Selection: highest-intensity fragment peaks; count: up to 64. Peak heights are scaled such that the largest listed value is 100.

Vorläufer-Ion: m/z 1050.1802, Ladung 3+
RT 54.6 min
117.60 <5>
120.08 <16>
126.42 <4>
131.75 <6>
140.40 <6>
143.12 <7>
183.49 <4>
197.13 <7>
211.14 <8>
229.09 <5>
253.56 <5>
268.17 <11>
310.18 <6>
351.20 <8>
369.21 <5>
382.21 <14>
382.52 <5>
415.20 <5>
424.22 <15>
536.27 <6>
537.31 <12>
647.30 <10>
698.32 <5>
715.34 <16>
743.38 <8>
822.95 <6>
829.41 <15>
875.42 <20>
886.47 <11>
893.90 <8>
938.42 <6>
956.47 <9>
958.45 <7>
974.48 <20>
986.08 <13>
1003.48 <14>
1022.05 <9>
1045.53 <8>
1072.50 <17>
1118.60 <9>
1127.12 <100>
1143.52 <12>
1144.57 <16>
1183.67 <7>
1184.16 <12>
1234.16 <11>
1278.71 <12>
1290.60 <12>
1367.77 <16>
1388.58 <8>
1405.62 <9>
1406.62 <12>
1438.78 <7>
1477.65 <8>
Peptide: AVPSFTVDLDVPVANFADFANEYEINYK
P(correct): 90%
Close rivals: -
Modifications: none
Formula: C146H210N32O46
Error: +3.5 ppm
Share of listed intensity explained: 34%
Backbone bonds with an ion: 12 of 27
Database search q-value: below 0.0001
From protein: Lytic transglycosylase catalytic (Celly_0168, F0RGH8)
Measured neutral mass: 3147.519 Da
Residues whose order the peaks leave open: A1-P3, S4-D10, P12-A17, Y23-E24, Y27-K28
What each peak is:
y(2) 310.18
y(3) 424.22
y(4) 537.31
y(6) 829.41
y(7) 958.45
y(8) 1072.50
y(9) 1143.52
y(10) 1290.60
y(11) 1405.62
b(3) 268.17
b(10) 1045.53
b(11) 1144.57
y(11)-NH3 1388.58
a(2) 143.12
internal PVAN 382.21
internal PSFTVD 647.30
immonium F 120.08
y(11) 13C 1406.62

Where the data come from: The study covers Cellulophaga lytica and Pseudosulfitobacter pseudonitzschiae. The peptides come from proteins digested with trypsin. Measured on Orbitrap Exploris 480 (HCD).